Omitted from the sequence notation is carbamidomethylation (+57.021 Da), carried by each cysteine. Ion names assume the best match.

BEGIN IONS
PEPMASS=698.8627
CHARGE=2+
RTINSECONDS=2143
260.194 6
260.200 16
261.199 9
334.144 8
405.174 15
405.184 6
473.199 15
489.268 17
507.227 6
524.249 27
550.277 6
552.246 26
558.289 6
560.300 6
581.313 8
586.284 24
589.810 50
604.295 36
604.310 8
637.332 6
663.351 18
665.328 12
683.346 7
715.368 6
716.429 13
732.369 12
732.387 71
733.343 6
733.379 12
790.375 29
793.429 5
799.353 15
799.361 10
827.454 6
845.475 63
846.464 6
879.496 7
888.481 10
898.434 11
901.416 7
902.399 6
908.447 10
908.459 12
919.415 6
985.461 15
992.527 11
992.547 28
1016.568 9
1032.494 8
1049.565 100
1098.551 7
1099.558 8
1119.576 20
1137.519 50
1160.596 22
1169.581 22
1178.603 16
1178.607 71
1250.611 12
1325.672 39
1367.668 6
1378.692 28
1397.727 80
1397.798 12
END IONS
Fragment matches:
y2	260.200
y4	489.268
y5	604.295
y6	732.387
y7	845.475
y8	992.547
y9	1049.565
y10	1178.607
y10 2+	589.810
y11	1325.672
y11 2+	663.351
b4	405.174
b5	552.246
b6	665.328
b7	793.429
b8	908.447
b10	1137.519
b11	1250.611
y5-H2O	586.284
y6-NH3	715.368
y7-H2O	827.454
y10-H2O	1160.596
a5	524.249
a6	637.332
KDND internal	473.199
Leading candidate: AFEGFIKDNDLK
Confidence in the match: almost certain
Other possibilities: nothing close
Formula: C64H97N15O20
Calculated mass: 1395.7034 Da
Intensity explained: 61%
Backbone bonds with an ion: 10 of 11
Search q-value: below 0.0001
Order not fixed by the main ion series: N9-D10

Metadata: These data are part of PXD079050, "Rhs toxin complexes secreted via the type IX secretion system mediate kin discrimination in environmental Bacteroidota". Sampled organism(s): Chryseobacterium nematophagum. The sample: material: culture supernatant (secreted proteins); time: overnight culture; extract: TCA precipitation. Peptides were generated by digestion with trypsin. Note that the instrument was timsTOF HT.